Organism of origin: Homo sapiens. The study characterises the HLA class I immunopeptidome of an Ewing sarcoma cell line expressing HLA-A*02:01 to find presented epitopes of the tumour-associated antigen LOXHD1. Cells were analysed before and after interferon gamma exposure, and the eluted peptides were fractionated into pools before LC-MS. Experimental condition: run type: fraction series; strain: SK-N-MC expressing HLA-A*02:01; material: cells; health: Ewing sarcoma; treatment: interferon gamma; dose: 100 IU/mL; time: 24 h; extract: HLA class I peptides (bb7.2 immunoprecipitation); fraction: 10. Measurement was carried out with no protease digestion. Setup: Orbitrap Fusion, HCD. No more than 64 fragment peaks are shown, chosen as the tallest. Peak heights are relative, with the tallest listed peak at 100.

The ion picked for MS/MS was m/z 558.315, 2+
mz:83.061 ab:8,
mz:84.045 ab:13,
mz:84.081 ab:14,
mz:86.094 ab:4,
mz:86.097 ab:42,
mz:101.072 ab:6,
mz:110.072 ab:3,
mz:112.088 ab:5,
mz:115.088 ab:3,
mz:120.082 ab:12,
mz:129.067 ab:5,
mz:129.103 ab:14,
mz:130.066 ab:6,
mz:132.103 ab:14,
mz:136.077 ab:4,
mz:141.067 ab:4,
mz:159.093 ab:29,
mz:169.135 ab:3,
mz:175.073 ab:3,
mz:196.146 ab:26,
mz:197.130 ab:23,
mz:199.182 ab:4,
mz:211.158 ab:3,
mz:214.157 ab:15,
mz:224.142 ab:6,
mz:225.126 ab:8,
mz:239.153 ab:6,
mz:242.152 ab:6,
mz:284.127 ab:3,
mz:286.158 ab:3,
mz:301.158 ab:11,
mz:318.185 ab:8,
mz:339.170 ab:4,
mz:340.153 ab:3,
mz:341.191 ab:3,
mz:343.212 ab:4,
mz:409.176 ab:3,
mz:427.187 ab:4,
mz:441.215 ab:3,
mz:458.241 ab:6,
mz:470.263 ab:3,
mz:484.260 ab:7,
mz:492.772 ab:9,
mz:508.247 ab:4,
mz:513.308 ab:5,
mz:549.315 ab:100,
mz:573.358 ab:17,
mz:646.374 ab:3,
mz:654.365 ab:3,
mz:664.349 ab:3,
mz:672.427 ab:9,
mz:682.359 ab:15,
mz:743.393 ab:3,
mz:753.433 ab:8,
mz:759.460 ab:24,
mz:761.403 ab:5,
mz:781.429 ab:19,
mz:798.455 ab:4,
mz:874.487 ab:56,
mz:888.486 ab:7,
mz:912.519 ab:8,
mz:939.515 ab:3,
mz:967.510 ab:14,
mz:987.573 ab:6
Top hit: QLDSVRVWL (very high, 99%)
PTMs: none | Monoisotopic mass: 1114.6135 Da | Cleavages seen: 7 of 8 | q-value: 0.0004 | Organism: Homo sapiens | Precursor neutral mass: 1114.615 Da
Ions assigned: 84.045 -> imm. Q-NH3, 86.097 -> imm. L/I, 101.072 -> a1, 112.088 -> imm. R-NH3, 132.103 -> y1, 159.093 -> imm. W, 214.157 -> a2, 224.142 -> b2-H2O, 225.126 -> b2-NH3, 242.152 -> b2, 286.158 -> internal-VW, 318.185 -> y2, 339.170 -> b3-H2O, 340.153 -> b3-NH3, 341.191 -> b6-H2O 2+, 343.212 -> internal-SVR, 427.187 -> b4-NH3, 458.241 -> internal-DSVR, 484.260 -> b8-NH3 2+, 492.772 -> b8 2+, 549.315 -> prec-H2O 2+, 573.358 -> y4, 672.427 -> y5, 682.359 -> b6-NH3, 759.460 -> y6, 781.429 -> b7-NH3, 798.455 -> b7, 874.487 -> y7, 967.510 -> b8-NH3, 987.573 -> y8